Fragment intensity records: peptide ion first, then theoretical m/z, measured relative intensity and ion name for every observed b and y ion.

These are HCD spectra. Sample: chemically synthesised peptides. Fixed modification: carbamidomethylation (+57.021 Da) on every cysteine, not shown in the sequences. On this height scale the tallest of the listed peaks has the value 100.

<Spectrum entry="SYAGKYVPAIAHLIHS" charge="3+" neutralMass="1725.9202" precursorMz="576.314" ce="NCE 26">
<Mz>106.050 235.142 243.109 251.103 303.672 322.140 339.190 356.193 379.161 385.198 395.732 431.251 433.724 469.277 479.777 507.256 525.785 529.311 561.303 606.336 610.843 629.833 670.320 674.890 677.373 686.375 703.401 738.920 742.917 769.388 790.457 811.446 820.451 861.494 937.478 958.547 1050.562 1057.615 1121.599 1220.679</Mz>
<y>7.8 5.6 34.5 75.6 34.5 21.1 45.6 18.9 5.6 3.3 26.7 2.2 17.8 32.2 100.0 10.0 14.4 11.1 16.7 64.5 26.7 34.5 15.6 11.1 62.2 41.1 35.6 72.2 51.1 38.9 17.8 6.7 3.3 10.0 56.6 37.8 11.1 2.2 12.2 2.2</y>
<annotation>"y1" "y4^2" "y2" "b2" "y5^2" "b3" "y6^2" "y3" "b4" "b7^2" "y7^2" "y8^2" "b8^2" "y4" "y9^2" "b5" "b10^2" "y10^2" "b11^2" "y5" "y11^2" "b12^2" "b6" "y12^2" "y6" "b13^2" "y13^2" "y14^2" "b14^2" "b7" "y7" "b15^2" "y15^2" "y8" "b9" "y9" "b10" "y10" "b11" "y11"</annotation>
</Spectrum>

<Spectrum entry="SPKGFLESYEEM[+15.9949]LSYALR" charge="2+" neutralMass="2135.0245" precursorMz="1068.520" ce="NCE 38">
<Mz>175.119 185.092 288.203 313.187 359.240 370.208 517.277 522.303 609.336 630.361 722.420 759.404 846.436 869.455 981.464 998.498 1009.499 1127.540 1290.604 1377.635 1506.678 1619.762</Mz>
<y>92.0 80.0 20.0 70.0 34.0 100.0 84.0 36.0 50.0 56.0 42.0 32.0 12.0 6.0 4.0 20.0 8.0 16.0 8.0 28.0 22.0 8.0</y>
<annotation>"y1" "b2" "y2" "b3" "y3" "b4" "b5" "y4" "y5" "b6" "y6" "b7" "b8" "y7" "b17^2" "y8" "b9" "y9" "y10" "y11" "y12" "y13"</annotation>
</Spectrum>

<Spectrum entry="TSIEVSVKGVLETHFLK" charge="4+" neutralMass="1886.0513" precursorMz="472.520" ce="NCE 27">
<Mz>147.113 189.087 260.197 272.666 323.190 391.233 407.265 424.255 431.214 444.253 453.266 486.289 522.298 529.303 544.324 566.998 586.345 596.008 635.880 645.372 679.396 728.930 774.414 793.451 887.499 1043.588 1171.683</Mz>
<y>11.9 38.1 7.1 4.8 11.9 2.4 4.8 4.8 4.8 7.1 7.1 14.3 11.9 19.0 7.1 47.6 16.7 14.3 4.8 11.9 47.6 100.0 11.9 97.6 9.5 9.5 2.4</y>
<annotation>"y1" "b2" "y2" "y4^2" "y5^2" "y10^3" "y3" "y11^3" "b4" "y7^2" "y12^3" "y13^3" "y9^2" "y14^3" "y4" "y15^3" "y10^2" "y16^3" "y11^2" "y5" "y12^2" "y13^2" "y6" "y14^2" "y7" "y9" "y10"</annotation>
</Spectrum>

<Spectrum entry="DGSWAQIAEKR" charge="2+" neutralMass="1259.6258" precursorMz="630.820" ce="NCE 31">
<Mz>173.056 175.119 260.088 303.214 372.722 408.240 432.257 446.167 501.280 503.294 517.204 544.796 573.307 616.378 645.263 744.436 758.347 815.473 1001.553</Mz>
<y>8.0 32.0 16.0 32.0 3.0 13.0 15.0 7.0 33.0 48.0 13.0 23.0 35.0 58.0 9.0 71.0 4.0 100.0 18.0</y>
<annotation>"b2" "y1" "b3" "y2" "y6^2" "y7^2" "y3" "b4" "y8^2" "y4" "b5" "y9^2" "y10^2" "y5" "b6" "y6" "b7" "y7" "y8"</annotation>
</Spectrum>

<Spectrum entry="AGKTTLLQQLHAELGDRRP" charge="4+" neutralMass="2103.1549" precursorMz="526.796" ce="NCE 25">
<Mz>116.071 214.640 257.161 343.216 350.853 357.206 358.208 388.548 407.245 428.273 457.246 471.274 473.920 511.615 525.776 527.816 549.309 572.340 582.318 582.992 596.346 616.674 646.347 659.373 678.380 685.424 696.386 710.376 766.918 813.483 823.460 838.952 941.541</Mz>
<y>4.3 31.5 17.4 6.5 13.0 35.9 13.0 7.6 10.9 4.3 18.5 16.3 19.6 38.0 100.0 5.4 21.7 38.0 63.0 48.9 6.5 95.7 69.6 13.0 10.9 19.6 25.0 47.8 29.3 6.5 14.1 13.0 7.6</y>
<annotation>"y1" "y3^2" "b3" "b7^2" "y9^3" "y6^2" "b4" "y10^3" "b8^2" "y3" "y8^2" "b9^2" "y12^3" "y13^3" "y9^2" "b10^2" "y14^3" "b6" "y10^2" "y15^3" "b11^2" "y16^3" "y11^2" "y17^3" "y18^3" "b7" "b13^2" "y12^2" "y13^2" "b8" "y14^2" "b16^2" "b9"</annotation>
</Spectrum>

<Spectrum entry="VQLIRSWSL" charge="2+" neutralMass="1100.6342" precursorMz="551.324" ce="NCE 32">
<Mz>132.102 219.134 228.134 341.218 610.404 648.346 697.436 761.430 874.515 883.515 970.547 1002.573</Mz>
<y>12.0 9.0 31.0 4.0 2.0 12.0 2.0 30.0 100.0 6.0 3.0 11.0</y>
<annotation>"y1" "y2" "b2" "b3" "b5" "y5" "b6" "y6" "y7" "b7" "b8" "y8"</annotation>
</Spectrum>

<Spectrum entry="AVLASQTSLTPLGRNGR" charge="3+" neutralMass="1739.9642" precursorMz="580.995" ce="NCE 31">
<Mz>171.113 175.119 284.197 355.234 385.225 435.749 492.291 535.807 586.331 650.360 693.876 729.395 755.423 769.443 785.937</Mz>
<y>28.0 3.0 13.0 3.0 1.0 4.0 3.0 14.0 30.0 18.0 85.0 95.0 1.0 2.0 100.0</y>
<annotation>"b2" "y1" "b3" "b4" "y7^2" "y8^2" "y9^2" "y10^2" "y11^2" "y12^2" "y13^2" "y14^2" "b15^2" "y7" "y15^2"</annotation>
</Spectrum>

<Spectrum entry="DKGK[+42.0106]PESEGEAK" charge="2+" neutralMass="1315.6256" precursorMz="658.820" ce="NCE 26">
<Mz>147.113 218.150 244.129 301.151 404.214 471.256 508.748 533.257 550.249 601.307 620.289 697.352 749.331 846.384 913.426 1016.490 1073.511 1099.490 1170.527</Mz>
<y>6.0 18.0 14.0 2.0 6.0 57.0 2.0 1.0 1.0 20.0 6.0 3.0 2.0 100.0 4.0 4.0 36.0 16.0 7.0</y>
<annotation>"y1" "y2" "b2" "b3" "y4" "b4" "y9^2" "y5" "b10^2" "y11^2" "y6" "b6" "y7" "y8" "b8" "y9" "y10" "b10" "b11"</annotation>
</Spectrum>

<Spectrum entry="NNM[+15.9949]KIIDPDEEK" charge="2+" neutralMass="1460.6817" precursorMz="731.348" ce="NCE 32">
<Mz>147.113 276.155 376.129 405.198 423.198 504.223 520.225 617.278 674.327 730.392 732.305 845.389 958.473</Mz>
<y>6.0 10.0 4.0 7.0 4.0 9.0 4.0 100.0 6.0 3.0 21.0 32.0 28.0</y>
<annotation>"y1" "y2" "b3" "y3" "y7^2" "b4" "y4" "y5" "y11^2" "b6" "y6" "y7" "y8"</annotation>
</Spectrum>

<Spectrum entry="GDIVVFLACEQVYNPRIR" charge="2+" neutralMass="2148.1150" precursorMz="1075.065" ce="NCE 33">
<Mz>175.119 286.140 385.208 484.277 541.357 631.345 882.964 989.041 1045.590</Mz>
<y>42.8 71.4 71.4 28.6 28.6 28.6 14.3 100.0 14.3</y>
<annotation>"y1" "b3" "b4" "b5" "y4" "b6" "y14^2" "y16^2" "y8"</annotation>
</Spectrum>

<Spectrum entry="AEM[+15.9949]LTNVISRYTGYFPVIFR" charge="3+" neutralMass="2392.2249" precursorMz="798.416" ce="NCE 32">
<Mz>175.119 201.087 316.200 322.187 348.122 389.734 435.271 461.206 534.340 562.254 566.295 631.393 676.297 698.350 709.883 726.861 753.399 775.365 778.461 809.941 859.475 888.450 916.496 941.524 967.020 998.546 1023.562 1097.080 1099.594 1131.583 1262.657</Mz>
<y>11.0 24.0 12.0 4.0 45.0 4.0 5.0 7.0 4.0 5.0 6.0 52.0 3.0 1.0 7.0 1.0 33.0 7.0 18.0 56.0 26.0 1.0 65.0 8.0 100.0 33.0 59.0 18.0 12.0 2.0 4.0</y>
<annotation>"y1" "b2" "y5^2" "y2" "b3" "y6^2" "y3" "b4" "y4" "b5" "b10^2" "y5" "b6" "b12^2" "y11^2" "b13^2" "y12^2" "b7" "y6" "y13^2" "y14^2" "b8" "y15^2" "y7" "y16^2" "y8" "y17^2" "y18^2" "y9" "b10" "y10"</annotation>
</Spectrum>

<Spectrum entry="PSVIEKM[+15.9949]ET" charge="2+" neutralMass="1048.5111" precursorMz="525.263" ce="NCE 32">
<Mz>120.066 185.092 284.160 383.686 396.144 397.245 401.212 465.734 524.238 526.287 653.281 654.382 766.365 865.434 930.460 952.466</Mz>
<y>30.0 100.0 57.0 3.0 22.0 16.0 3.0 16.0 48.0 18.0 43.0 14.0 53.0 32.0 2.0 47.0</y>
<annotation>"y1" "b2" "b3" "y6^2" "y3" "b4" "b7^2" "b8^2" "y4" "b5" "y5" "b6" "y6" "y7" "b8" "y8"</annotation>
</Spectrum>